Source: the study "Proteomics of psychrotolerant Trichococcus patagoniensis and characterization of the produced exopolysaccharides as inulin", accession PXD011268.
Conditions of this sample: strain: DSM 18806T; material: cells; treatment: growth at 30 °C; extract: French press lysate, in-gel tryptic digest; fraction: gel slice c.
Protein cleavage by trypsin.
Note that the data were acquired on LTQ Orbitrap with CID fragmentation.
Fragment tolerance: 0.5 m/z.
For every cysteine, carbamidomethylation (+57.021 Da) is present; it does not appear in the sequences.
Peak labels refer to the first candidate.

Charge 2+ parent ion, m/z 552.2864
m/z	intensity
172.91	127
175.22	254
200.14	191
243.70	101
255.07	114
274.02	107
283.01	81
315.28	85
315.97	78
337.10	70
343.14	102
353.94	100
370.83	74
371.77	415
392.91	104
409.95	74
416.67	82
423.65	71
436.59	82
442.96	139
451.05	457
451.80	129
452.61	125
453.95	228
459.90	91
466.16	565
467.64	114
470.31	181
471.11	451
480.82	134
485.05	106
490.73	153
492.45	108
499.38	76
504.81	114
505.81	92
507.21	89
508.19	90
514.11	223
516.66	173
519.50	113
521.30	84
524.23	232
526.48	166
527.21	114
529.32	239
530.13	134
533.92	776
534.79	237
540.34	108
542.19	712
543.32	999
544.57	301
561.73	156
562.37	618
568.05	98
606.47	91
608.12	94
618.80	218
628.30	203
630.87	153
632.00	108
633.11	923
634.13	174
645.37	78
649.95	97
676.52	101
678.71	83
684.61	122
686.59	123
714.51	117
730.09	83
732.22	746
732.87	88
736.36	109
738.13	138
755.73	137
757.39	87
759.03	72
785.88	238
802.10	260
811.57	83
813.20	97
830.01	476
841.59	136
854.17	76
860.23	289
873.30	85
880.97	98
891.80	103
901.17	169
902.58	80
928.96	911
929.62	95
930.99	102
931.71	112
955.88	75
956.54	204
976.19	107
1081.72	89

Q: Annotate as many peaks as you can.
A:
172.91,b2+
274.02,y2+
353.94,b4-H2O+
371.77,b4+
466.16,y8++
471.11,b5+
542.19,b6+
543.32,p-H2O++
562.37,y4+
633.11,y5+
634.13,y5+ M+1
732.22,y6+
813.20,b8-NH3+
830.01,b8+
860.23,y7+

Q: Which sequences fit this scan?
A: TAAQVACQVR (confidence 99%)

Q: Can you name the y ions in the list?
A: y2, y4, y5, y6, y7 and y8.